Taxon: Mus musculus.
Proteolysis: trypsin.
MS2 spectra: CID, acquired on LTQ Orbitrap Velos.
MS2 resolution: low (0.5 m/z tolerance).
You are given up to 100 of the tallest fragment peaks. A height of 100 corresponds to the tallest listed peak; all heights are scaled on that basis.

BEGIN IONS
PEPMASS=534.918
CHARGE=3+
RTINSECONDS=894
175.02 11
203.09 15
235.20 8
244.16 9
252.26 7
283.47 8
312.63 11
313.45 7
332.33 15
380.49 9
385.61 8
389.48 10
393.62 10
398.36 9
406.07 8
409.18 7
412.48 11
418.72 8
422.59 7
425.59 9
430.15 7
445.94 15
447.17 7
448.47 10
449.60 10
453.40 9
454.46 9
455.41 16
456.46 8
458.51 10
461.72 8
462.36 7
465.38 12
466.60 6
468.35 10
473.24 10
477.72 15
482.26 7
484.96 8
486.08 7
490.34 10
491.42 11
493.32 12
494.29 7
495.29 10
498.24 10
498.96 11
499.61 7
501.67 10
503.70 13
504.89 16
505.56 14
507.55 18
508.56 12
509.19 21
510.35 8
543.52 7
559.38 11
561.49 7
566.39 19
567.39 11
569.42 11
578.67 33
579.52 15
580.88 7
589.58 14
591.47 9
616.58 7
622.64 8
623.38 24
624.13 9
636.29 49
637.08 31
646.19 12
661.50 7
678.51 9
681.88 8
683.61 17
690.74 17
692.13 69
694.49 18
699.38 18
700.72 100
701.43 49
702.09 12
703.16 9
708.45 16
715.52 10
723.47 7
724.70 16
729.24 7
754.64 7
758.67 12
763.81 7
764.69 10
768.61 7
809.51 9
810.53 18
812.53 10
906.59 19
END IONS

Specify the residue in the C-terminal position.
That is lysine (K).

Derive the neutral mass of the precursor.
Evaluating 3 × (m/z − 1.00728) gives 1601.732 Da.

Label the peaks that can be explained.
  235.20 y_5++
  566.39 y_6 +P
  623.38 y_7 +G
  694.49 y_8 +A
  809.51 y_9 +D
  906.59 y_10 +P
  578.67 y_12++ +NK[Label:13C(6)15N(2)]
  636.29 y_13++ +D
  700.72 y_14++ +E
  758.67 y_15++ +D
  203.09 b_2 +SD
  455.41 b_8++
  692.13 y_14-H2O++

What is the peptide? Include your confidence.
#1 SDEDNK[Label:13C(6)15N(2)]PDAGPDAAGK[Label:13C(6)15N(2)] (0.99)